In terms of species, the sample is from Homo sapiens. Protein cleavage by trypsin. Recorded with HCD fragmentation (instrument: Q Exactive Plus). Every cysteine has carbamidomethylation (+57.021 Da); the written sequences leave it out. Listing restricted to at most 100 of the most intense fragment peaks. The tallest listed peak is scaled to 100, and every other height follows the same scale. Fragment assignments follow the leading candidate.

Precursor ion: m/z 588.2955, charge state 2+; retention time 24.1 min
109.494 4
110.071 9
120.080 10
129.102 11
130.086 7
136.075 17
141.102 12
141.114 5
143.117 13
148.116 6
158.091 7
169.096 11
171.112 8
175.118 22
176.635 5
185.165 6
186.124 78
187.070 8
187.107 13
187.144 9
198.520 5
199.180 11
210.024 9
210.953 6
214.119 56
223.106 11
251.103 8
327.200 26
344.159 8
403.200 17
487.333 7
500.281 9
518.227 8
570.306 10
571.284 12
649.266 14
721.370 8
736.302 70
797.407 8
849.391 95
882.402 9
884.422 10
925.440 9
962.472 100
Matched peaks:
- y1 +R, 175.118
- y3 +NN, 403.200
- y4 +D, 518.227
- y5 +M, 649.266
- y6 +S, 736.302
- y7 +L, 849.391
- y8 +I, 962.472
- b2 +NV, 214.119
- b3 +I, 327.200
- y1-NH3, 158.091
- a2, 186.124
Possible peptides:
1) NVILSMDNNR: 0.99
Formula: C47H82N16O17S
Theoretical neutral mass: 1174.5765 Da
Share of listed intensity explained: 63%
Bonds covered: 7 of 9
Cleavage: one end was not made by the enzyme